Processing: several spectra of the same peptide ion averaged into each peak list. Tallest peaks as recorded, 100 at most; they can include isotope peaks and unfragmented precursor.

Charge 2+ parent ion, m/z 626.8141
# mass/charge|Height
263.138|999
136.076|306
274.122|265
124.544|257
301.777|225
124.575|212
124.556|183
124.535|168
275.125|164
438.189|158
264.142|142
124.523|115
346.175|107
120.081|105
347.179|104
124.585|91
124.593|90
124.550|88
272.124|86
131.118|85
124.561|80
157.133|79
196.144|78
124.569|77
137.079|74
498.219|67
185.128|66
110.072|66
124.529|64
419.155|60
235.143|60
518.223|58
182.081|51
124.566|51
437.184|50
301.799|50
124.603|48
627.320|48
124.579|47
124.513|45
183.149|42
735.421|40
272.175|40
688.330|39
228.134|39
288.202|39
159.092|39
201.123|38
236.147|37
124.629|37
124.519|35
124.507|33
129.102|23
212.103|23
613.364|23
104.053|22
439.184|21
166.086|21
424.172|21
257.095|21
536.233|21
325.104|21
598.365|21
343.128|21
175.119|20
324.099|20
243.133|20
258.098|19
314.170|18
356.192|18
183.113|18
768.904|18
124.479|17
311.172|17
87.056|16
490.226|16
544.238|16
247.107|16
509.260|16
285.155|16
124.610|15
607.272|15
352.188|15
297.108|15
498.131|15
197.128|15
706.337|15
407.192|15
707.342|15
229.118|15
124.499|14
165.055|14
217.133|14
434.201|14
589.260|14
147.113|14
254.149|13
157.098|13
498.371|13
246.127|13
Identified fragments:
| m/z | ion |
|---|---|
| 166.09 | y1 |
| 263.14 | y2 |
| 434.20 | y4 |
| 157.10 | b2 |
| 272.12 | b3 |
| 536.23 | b5 |
| 706.34 | b7 |
| 518.22 | b5-H2O |
| 688.33 | b7-H2O |
| 129.10 | a2 |
| 285.16 | int(IGN) |
| 356.19 | int(AIGN) |
| 87.06 | immonium N |
| 120.08 | immonium F |
| 136.08 | immonium Y |
| 137.08 | immonium Y iso1 |
| 264.14 | y2 iso1 |
Best match: VGDYTVAIGNPF
Reliability: 98%
Could also be: n/a
Monoisotopic mass: 1251.6136 Da
Matched intensity: 30%
Order not shown by the fragments: V1-G2, Y4-T5, V6-A7, G9-N10

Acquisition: Species of origin: Escherichia coli. These are HCD spectra.